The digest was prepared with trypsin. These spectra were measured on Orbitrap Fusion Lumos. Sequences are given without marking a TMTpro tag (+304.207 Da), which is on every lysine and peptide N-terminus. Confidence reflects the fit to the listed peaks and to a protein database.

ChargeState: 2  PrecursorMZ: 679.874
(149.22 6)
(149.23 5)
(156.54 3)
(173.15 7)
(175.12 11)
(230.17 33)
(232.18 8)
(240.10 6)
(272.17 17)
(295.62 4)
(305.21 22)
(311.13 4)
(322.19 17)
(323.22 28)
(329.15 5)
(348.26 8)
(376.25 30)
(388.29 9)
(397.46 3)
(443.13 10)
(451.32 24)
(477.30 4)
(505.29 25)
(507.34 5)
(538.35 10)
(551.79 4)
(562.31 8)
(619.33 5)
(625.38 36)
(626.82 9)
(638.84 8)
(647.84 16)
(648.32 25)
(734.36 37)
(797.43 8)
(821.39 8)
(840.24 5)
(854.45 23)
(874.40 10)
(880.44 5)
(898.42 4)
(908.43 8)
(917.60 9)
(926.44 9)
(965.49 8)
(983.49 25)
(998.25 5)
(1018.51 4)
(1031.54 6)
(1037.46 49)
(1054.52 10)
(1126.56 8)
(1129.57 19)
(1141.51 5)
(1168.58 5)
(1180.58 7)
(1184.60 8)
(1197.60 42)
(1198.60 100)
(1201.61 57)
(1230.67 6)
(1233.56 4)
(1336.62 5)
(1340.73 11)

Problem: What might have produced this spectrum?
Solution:
- AEGGDSSK (confidence 0.99)

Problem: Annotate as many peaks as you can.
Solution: 451.32 y1+ +K; 538.35 y2+ +S; 625.38 y3+ +S; 797.43 y5+ +GD; 854.45 y6+ +G; 983.49 y7+ +E; 376.25 b1+ +A; 505.29 b2+ +E; 562.31 b3+ +G; 619.33 b4+ +G; 734.36 b5+ +D; 821.39 b6+ +S; 908.43 b7+ +S; 965.49 y7-H2O+; 348.26 a1+; 477.30 a2+; 305.21 tag ion

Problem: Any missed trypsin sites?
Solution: No, none.